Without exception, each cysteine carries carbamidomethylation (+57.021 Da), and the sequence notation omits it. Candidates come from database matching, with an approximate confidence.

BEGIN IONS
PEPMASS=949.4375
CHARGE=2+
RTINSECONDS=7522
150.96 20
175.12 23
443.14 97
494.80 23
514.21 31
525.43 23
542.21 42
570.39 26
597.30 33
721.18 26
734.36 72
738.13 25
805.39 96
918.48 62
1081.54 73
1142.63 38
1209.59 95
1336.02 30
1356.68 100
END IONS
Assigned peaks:
- 175.12: y1
- 443.14: b4
- 514.21: a5
- 542.21: b5
- 597.30: y5
- 734.36: y6
- 805.39: y7
- 918.48: y8
- 1081.54: y9
- 1209.59: y10
- 1356.68: y11
Hits:
* PDDDVFQYLAHTYASR (almost certain, 99%)
Modifications: none | Molecular formula: C85H120N22O28 | Calculated mass: 1896.8642 Da | Explained intensity: 77% | Bonds covered: 9 of 15 | Observed mass: 1896.860 Da | Residues whose order the peaks leave open: P1-D4, T12-S15

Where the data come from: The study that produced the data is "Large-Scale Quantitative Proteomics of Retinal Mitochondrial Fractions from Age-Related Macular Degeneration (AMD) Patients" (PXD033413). The sample under study is from Homo sapiens. Label-free quantitative proteomics of organelle (mitochondria)-enriched fractions of retinal pigment epithelium from human donor eyes, comparing donors without AMD (Minnesota Grading System stage 1) with donors with early AMD (stage 2). The aim is to find dysregulation of the RPE mitochondrial proteome during the transition from healthy aging to early AMD. The sample: material: retinal pigment epithelium, organelle-enriched fraction; clinical group: early AMD (Minnesota Grading System stage 2). Digestion: trypsin. The instrument used was Orbitrap Fusion Lumos.